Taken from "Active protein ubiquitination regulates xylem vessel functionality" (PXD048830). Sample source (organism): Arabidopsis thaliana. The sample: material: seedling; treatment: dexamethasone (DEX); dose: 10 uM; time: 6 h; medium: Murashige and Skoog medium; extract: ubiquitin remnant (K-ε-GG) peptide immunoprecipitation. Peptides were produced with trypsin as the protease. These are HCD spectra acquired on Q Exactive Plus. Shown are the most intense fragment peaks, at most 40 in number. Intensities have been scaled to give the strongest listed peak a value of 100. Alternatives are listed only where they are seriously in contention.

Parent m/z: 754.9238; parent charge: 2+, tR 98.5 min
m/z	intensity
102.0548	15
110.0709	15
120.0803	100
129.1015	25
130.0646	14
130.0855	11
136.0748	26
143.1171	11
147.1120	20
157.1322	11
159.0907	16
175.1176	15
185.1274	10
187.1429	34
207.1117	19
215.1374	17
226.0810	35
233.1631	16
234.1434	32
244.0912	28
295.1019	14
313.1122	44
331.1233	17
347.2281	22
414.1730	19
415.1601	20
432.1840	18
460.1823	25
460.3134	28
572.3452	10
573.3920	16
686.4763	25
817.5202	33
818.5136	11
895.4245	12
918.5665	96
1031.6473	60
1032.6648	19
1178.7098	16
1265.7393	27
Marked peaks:
147.11  y1
234.14  y2
347.23  y3
460.31  y4
573.39  y5
686.48  y6
817.52  y7
918.57  y8
1031.65  y9
1178.71  y10
1265.74  y11
244.09  b2
331.12  b3
129.10  y1-H2O
130.09  y1-NH3
226.08  b2-H2O
313.11  b3-H2O
460.18  b4-H2O
102.05  a1
187.14  internal LT-CO
215.14  internal LT
120.08  F immonium
Likeliest peptide: ENSFLTMLLLLSK, very strong, 99%
PTMs: none; Elemental formula: C69H117N15O20S; Precursor mass error: +0.7 ppm; Intensity explained: 72%; Backbone bonds with an ion: 11 of 12; Precursor neutral mass: 1507.833 Da; Order not shown by the fragments: E1-N2